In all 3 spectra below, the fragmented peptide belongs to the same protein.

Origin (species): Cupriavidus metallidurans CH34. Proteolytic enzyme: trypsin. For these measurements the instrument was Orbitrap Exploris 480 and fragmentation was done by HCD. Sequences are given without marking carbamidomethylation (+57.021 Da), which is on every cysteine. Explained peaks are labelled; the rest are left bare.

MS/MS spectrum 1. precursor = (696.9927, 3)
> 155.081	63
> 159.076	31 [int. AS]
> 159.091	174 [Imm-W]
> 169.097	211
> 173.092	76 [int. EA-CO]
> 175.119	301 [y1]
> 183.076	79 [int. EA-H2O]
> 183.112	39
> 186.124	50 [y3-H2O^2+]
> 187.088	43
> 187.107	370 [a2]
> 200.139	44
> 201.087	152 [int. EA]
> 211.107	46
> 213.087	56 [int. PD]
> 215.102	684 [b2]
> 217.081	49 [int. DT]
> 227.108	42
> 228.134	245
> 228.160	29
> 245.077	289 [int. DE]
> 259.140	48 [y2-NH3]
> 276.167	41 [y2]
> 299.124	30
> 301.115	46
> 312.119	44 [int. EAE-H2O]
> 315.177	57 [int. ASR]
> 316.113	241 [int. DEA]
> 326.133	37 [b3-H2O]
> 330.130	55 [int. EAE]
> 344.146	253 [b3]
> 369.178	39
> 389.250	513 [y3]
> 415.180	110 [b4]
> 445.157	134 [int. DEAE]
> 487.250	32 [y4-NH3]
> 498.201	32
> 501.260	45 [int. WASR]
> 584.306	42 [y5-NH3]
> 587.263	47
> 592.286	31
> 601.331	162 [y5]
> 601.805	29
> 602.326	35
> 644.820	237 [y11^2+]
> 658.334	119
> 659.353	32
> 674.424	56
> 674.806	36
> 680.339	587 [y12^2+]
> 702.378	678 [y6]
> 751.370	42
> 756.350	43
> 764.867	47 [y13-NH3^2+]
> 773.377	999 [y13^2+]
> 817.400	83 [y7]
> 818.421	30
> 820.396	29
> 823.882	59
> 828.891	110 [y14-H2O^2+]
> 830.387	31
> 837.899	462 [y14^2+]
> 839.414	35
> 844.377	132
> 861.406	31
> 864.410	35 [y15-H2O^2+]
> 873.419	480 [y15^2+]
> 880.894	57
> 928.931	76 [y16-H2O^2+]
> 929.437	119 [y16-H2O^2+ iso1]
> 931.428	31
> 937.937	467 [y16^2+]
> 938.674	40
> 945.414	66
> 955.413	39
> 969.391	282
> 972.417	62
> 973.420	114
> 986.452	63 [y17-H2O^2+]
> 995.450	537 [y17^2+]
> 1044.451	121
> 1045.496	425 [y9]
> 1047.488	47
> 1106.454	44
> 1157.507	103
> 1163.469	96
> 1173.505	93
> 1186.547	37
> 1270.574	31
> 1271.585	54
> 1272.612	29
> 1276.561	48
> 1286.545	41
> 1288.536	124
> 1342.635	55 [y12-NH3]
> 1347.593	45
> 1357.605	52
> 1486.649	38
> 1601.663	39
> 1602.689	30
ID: VDEAEWASRPMDTPDLTR
Confidence: 99%

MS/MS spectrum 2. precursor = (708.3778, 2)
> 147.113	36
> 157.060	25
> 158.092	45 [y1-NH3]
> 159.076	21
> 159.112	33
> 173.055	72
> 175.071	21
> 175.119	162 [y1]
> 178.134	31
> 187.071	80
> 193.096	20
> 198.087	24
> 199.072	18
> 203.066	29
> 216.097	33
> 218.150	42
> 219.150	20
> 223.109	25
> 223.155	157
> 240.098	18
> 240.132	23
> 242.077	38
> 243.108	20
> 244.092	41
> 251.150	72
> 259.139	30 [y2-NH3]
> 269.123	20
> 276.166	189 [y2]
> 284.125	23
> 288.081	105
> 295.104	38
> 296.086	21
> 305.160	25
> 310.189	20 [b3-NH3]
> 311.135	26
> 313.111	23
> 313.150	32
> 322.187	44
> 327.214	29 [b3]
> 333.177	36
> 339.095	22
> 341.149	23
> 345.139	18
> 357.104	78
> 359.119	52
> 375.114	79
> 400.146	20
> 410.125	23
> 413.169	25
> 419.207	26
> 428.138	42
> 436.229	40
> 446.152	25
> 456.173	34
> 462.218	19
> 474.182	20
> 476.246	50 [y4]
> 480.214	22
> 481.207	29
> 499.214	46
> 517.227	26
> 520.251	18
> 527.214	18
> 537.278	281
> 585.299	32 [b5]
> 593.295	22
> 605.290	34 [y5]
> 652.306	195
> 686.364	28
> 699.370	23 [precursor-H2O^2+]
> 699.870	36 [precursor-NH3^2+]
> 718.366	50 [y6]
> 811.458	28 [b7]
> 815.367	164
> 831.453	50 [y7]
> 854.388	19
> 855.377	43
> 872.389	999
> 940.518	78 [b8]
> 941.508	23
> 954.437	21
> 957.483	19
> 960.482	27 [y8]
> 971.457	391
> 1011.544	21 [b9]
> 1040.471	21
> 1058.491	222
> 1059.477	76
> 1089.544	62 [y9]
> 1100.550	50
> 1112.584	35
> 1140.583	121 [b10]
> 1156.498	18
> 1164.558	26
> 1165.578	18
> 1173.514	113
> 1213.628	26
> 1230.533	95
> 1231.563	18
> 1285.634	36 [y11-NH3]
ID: IGREELLEAETR
Confidence: 99%
Probably co-isolated: HISEQNLLM[Oxidation]DAK/2 at m/z 707.85, with y1 147.113, y2 218.150, b2 251.150, y3 333.177, y4 480.214, y5 593.295, y10 1164.558

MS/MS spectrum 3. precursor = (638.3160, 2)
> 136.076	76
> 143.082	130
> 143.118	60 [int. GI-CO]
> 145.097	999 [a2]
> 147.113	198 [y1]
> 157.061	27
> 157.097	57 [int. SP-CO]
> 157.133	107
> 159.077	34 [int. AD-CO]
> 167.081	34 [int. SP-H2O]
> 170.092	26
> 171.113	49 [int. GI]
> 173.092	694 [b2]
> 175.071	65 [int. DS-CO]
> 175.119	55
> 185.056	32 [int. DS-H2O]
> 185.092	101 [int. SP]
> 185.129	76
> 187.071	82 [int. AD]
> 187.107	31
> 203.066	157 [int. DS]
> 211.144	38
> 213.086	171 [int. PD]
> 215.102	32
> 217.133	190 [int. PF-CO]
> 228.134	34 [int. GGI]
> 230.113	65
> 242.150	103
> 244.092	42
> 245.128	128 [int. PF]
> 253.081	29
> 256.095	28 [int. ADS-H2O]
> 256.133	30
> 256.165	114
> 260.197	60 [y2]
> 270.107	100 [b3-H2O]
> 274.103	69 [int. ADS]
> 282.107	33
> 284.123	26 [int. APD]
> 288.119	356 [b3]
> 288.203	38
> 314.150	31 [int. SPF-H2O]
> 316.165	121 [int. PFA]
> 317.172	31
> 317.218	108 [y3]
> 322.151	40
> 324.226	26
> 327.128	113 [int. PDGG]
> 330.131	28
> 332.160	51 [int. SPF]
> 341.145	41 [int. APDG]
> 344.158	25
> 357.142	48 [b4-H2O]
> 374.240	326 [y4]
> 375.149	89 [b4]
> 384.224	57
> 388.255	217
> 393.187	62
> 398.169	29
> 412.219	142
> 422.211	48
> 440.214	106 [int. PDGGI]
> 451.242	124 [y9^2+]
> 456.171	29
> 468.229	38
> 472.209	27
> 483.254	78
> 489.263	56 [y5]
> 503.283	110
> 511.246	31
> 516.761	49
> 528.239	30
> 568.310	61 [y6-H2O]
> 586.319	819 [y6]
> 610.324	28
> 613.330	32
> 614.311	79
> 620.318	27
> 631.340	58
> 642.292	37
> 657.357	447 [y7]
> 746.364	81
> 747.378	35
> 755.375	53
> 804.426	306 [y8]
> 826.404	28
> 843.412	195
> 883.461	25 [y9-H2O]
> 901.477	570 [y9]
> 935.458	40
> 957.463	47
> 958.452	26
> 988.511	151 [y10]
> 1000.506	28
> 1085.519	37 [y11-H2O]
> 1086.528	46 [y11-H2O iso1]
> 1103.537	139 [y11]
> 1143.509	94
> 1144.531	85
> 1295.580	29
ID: TADSPFAPDGGIK
Confidence: 99%

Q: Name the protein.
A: Phosphogluconate dehydratase (edd1, Q1LB15).

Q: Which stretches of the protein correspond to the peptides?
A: IGREELLEAETR (296-307), TADSPFAPDGGIK (503-515), VDEAEWASRPMDTPDLTR (651-668).

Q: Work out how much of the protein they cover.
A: They account for 43 of the protein's 700 residues (6%).